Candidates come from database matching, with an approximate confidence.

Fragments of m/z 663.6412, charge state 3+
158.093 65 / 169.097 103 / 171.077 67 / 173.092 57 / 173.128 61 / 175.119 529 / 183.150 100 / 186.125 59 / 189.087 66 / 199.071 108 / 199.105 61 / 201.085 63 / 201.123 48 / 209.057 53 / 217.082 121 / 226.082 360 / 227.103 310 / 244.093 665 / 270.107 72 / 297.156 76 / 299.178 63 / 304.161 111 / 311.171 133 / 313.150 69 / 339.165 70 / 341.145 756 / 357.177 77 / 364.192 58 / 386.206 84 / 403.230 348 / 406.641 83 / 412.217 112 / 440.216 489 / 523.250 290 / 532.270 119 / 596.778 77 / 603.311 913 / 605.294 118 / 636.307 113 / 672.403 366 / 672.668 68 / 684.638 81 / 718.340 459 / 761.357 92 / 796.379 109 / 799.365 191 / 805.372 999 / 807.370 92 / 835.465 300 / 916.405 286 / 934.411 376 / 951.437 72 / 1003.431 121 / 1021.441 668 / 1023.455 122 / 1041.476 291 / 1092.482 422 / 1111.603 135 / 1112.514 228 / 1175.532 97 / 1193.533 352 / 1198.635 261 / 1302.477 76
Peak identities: 175.119 = y1 | 304.161 = y2 | 403.230 = y3 | 532.270 = y4 | 603.311 = y5 | 718.340 = y6 | 805.372 = y7 | 934.411 = y8 | 1021.441 = y9 | 1092.482 = y10 | 1193.533 = y11 | 244.093 = b2 | 357.177 = b3 | 796.379 = b7 | 158.093 = y1-NH3 | 386.206 = y3-NH3 | 916.405 = y8-H2O | 1003.431 = y9-H2O | 226.082 = b2-H2O | 339.165 = b3-H2O | 951.437 = b9-NH3 | 173.092 = int TA | 173.128 = int VT-CO | 189.087 = int SE-CO | 199.071 = int SE-H2O | 201.085 = int AE | 201.123 = int VT | 217.082 = int SE | 227.103 = int PE | 341.145 = int PEN | 440.216 = int PENV
ID: ENLPENVTASESDAEVER (confidence 99%)
Mods: none; Molecular formula: C80H129N23O36; Calculated mass: 1987.8971 Da; Precursor mass error: +2.4 ppm; Share of listed intensity explained: 69%; Protein match: NACHT, LRR and PYD domains-containing protein 2 (NLRP2, Q9NX02); Stretches of unproven order: E1-N2, P4-V7

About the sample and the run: The biological source of the sample is Homo sapiens. Sample details: strain: A431; material: epidermoid carcinoma cells. The proteins were cleaved with trypsin. Note that fragmentation was by HCD.